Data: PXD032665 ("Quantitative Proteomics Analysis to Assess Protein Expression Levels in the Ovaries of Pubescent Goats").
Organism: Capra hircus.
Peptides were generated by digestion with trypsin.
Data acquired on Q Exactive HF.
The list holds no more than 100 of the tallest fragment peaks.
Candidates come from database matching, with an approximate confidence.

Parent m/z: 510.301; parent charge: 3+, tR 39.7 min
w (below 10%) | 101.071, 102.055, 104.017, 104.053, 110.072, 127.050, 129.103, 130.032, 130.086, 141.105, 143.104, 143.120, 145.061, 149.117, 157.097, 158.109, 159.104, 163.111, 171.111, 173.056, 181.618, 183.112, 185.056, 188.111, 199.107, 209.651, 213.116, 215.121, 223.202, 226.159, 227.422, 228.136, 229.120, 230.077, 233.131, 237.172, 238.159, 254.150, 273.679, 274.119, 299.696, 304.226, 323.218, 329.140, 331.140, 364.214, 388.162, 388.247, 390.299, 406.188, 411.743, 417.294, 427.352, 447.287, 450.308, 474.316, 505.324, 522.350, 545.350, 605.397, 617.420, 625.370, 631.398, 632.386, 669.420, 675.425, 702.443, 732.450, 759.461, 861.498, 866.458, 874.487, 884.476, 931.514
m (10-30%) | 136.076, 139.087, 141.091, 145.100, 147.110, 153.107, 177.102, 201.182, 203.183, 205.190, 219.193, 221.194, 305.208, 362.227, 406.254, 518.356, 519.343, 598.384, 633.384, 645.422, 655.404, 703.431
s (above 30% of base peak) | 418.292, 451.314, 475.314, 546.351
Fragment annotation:
451.314  y1
226.159  y1²⁺
598.384  y2
299.696  y2²⁺
655.404  y3
884.476  y6
418.292  b1
475.314  b2
546.351  b3
645.422  b4
702.443  b5
759.461  b6
874.487  b7
931.514  b8
390.299  a1
518.356  a3
617.420  a4
230.077  int. GGN[Deamidated]
305.208  whole tag
ID: [iTRAQ8plex]-LGAVGGN[Deamidated]GFK[iTRAQ8plex]
ID confidence: 99%
Explained intensity: 42%; Bonds covered: 9 of 9; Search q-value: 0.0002; Measured neutral mass: 1527.881 Da; Order not shown by the fragments: none